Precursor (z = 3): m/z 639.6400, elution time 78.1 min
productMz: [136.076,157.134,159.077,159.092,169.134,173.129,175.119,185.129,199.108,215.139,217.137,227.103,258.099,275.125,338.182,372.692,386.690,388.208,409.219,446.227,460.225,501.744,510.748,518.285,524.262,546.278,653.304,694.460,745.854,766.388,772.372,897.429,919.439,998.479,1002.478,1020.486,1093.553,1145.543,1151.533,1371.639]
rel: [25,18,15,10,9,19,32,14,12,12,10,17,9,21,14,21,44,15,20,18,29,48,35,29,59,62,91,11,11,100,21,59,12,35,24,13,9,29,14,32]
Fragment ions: 175.119 is y1+ +R, 338.182 is y2+ +Y, 524.262 is y3+ +W, 653.304 is y4+ +E, 766.388 is y5+ +L, 897.429 is y6+ +M, 998.479 is y7+ +T, 1145.543 is y8+ +F, 1371.639 is y10+ +PE, 159.077 is b2+ +SA, 409.219 is b4+ +LH, 546.278 is b5+ +H, 772.372 is b7+ +PE, 386.690 is b7++, 919.439 is b8+ +F, 460.225 is b8++, 1020.486 is b9+ +T, 510.748 is b9++, 1151.533 is b10+ +M, 745.854 is y11-H2O++, 1002.478 is b9-H2O+, 501.744 is b9-H2O++, 518.285 is a5+, 157.134 is int AL-CO, 185.129 is int AL, 199.108 is int PE-CO, 227.103 is int PE, 275.125 is int HH, 388.208 is int LHH, 136.076 is imm(Y), 159.092 is imm(W)
Ranking:
#1 SALHHPEFTMLEWYR - firm, 99%
Monoisotopic mass: 1915.9039 Da
Error: -3.0 ppm
Bonds covered: 11 of 14
Precursor neutral mass: 1915.898 Da
Order not shown by the fragments: S1-A2, L3-H4, P6-E7

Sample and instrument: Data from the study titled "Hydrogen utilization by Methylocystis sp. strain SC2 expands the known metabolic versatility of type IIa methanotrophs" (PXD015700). organism=Methylocystis hydrogenophila. The sample: strain: SC2; material: cells. The digest was prepared with trypsin. What were the spectra measured on? Q Exactive.